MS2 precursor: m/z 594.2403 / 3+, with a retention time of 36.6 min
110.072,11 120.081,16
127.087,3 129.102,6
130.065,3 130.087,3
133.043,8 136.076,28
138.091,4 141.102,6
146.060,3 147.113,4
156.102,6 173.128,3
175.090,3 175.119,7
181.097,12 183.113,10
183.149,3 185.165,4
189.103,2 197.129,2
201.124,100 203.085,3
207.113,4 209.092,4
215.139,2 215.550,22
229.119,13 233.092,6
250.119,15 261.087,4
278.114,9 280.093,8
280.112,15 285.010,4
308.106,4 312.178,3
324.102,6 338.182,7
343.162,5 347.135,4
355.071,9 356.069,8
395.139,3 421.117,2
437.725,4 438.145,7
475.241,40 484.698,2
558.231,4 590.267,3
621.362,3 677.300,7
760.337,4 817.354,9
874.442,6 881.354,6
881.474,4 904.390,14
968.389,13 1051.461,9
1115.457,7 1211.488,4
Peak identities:
338.182: y2 +RY
475.241: y3 +H
590.267: y4 +D
677.300: y5 +S
881.354: y7 +GM(ox)
968.389: y8 +S
484.698: y8++
1115.457: y9 +F
558.231: y9++
229.119: b2 +DL
343.162: b3 +N
760.337: y6-CH4SO
817.354: y7-CH4SO
904.390: y8-CH4SO
1051.461: y9-CH4SO
1211.488: y10-CH4SO
201.124: a2
250.119: internal-NY-CO
278.114: internal-NY
280.112: internal-C(cam)F-CO
308.106: internal-C(cam)F
324.102: internal-YC(cam)
395.139: internal-C(cam)FS
438.145: internal-NYC(cam)
110.072: immonium H
120.081: immonium F
133.043: immonium C(cam)
136.076: immonium Y
Possible peptides:
  DLNYC(cam)FSGM(ox)SDHRY [99%]
PTMs: carbamidomethylation on C5 and oxidation on M9 | Formula: C75H105N21O26S2 | Precursor error: +0.5 ppm | Bond coverage: 9 of 13 | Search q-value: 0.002 | Precursor neutral mass: 1779.699 Da | Order taken from the database: D1-L2, Y4-C5, G8-M9, R13-Y14

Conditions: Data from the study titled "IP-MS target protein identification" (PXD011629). The sample: material: SDS-PAGE gel band of immunoprecipitate; treatment: immunoprecipitation with monoclonal antibody; extract: antibody pull-down, in-gel digest. The enzyme used for digestion was trypsin. Ions fragmented via HCD.